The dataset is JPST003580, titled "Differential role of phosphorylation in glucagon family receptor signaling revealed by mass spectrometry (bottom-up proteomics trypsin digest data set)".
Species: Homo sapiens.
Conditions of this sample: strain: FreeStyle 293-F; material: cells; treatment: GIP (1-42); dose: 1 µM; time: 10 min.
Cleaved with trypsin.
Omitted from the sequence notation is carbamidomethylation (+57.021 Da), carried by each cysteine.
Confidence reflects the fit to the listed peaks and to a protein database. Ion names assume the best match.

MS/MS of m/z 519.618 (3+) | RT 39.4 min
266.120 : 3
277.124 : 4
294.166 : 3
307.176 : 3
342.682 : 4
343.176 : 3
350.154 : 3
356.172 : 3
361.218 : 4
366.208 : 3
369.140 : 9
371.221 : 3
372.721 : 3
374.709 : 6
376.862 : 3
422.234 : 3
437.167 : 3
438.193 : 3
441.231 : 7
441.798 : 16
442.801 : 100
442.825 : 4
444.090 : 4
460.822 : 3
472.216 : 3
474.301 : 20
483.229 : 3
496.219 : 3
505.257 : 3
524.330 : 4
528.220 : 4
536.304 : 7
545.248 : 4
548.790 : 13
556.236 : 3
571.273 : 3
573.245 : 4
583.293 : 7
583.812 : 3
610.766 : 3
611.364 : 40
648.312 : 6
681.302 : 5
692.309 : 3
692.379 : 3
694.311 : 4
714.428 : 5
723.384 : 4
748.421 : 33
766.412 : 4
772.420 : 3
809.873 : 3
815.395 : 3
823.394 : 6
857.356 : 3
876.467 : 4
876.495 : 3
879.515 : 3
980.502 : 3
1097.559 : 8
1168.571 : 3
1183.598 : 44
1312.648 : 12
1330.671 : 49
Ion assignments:
361.218  y3
366.208  y6-NH3 2+
374.709  y6 2+
474.301  y4
548.790  y9 2+
583.293  y10-H2O 2+
611.364  y5
748.421  y6
876.467  y7
1183.598  y10
1312.648  y11-H2O
1330.671  y11
Sequence: LLFSGYQHHLSVR
Est. probability: 99%
Runners-up: none close
Modified residues: none
Bonds covered: 8 of 12
Protein: Ceroid-lipofuscinosis neuronal protein 6 (CLN6, Q9NWW5)
Species: Homo sapiens
Measured neutral mass: 1555.832 Da
Order not fixed by the main ion series: G5-Y6, S11-R13